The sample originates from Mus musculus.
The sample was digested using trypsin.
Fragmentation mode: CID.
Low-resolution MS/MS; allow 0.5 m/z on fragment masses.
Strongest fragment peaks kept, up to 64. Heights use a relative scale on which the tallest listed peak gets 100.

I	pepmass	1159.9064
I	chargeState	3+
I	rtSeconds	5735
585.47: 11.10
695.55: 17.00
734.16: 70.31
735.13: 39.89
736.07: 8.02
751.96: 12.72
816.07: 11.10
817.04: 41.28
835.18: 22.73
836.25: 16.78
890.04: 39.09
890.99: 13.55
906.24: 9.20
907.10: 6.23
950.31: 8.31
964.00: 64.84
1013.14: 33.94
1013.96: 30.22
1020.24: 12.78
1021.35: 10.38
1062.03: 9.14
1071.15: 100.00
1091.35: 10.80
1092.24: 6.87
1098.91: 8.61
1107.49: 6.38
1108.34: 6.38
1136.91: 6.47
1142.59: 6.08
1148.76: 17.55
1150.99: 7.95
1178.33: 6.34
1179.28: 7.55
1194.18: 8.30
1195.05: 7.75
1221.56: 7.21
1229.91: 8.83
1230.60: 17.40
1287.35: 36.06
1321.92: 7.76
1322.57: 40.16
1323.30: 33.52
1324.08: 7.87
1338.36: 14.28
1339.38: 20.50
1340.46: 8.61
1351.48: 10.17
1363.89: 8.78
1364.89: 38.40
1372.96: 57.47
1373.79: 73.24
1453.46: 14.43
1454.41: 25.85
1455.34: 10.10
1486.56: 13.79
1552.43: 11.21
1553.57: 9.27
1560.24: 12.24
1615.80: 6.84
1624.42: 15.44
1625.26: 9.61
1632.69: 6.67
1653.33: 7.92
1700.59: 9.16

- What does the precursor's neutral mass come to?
  That works out to 3476.697 Da: (m/z − 1.00728) × 3.

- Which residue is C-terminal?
  R = arginine.

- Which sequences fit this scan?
  [+229.1629]-LEK[+229.1629]PNEGYLEFFVDC[+57.0215]SANATPEFEGR
How sure: firm, 99%

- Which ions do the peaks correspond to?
  b6++: 585.47
b8++: 695.55
y6: 734.16
y6 iso1: 735.13
b9++: 751.96
y7: 835.18
b11++: 890.04
y8: 906.24
y8 iso1: 907.10
b12++: 964.00
b13++: 1013.14
y9: 1020.24
y9 iso1: 1021.35
b14-NH3++ or b14-H2O++: 1062.03
y10: 1091.35
y10 iso1: 1092.24
b15++: 1150.99
y11: 1178.33
b16++: 1194.18
b17++: 1229.91
b19++: 1322.57
y12: 1338.36
b20++: 1372.96
y13: 1453.46
y14: 1552.43
y14 iso1: 1553.57

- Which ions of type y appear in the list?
  y6, y7, y8, y9, y10, y11, y12, y13 and y14.

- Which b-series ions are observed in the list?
  b6, b8, b9, b11, b12, b13, b15, b16, b17, b19 and b20.